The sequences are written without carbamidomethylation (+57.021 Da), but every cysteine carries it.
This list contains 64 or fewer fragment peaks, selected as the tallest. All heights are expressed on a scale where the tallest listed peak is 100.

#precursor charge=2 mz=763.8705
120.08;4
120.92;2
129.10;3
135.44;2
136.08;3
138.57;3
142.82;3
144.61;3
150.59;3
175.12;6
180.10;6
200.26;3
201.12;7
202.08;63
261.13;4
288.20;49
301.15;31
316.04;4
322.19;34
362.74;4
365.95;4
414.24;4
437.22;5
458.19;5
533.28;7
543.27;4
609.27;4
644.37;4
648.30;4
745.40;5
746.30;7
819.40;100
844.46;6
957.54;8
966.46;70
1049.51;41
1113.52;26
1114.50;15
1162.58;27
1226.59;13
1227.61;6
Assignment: SNVLM(ox)FPLGDDFR
Conf.: 0.99
Modified residues: oxidation on M5
Chemical formula: C68H103N17O21S
Mass error: +1.9 ppm
Explained intensity: 72%
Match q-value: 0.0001
Source protein: Alpha-mannosidase (LOC113499077, A0A7E5W3N8)
Species: Trichoplusia ni
Neutral mass: 1525.726 Da
Ions assigned:
819.40,y7
966.46,y8
202.08,b2
1049.51,y9-CH4SO
322.19,y2
301.15,b3
1162.58,y10-CH4SO
1113.52,y9
1226.59,y10
175.12,y1
437.22,y3
120.08,imm F
414.24,b4
609.27,y5
261.13,LM(ox) internal

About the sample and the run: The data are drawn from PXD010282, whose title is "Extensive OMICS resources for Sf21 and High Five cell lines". Species in the dataset: Spodoptera frugiperda and Trichoplusia ni. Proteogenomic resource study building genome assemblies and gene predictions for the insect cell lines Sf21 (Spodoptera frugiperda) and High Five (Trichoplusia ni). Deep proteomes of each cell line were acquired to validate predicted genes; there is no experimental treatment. The sample: strain: High Five; material: cells; extract: tryptic peptides, high pH reversed-phase prefractionated; method: MaxQuant Andromeda peak list, HCD FTMS. Digestion of the proteins employed trypsin. Peaks come from MaxQuant's processed lists, in which most multiply charged fragments are given as 1+.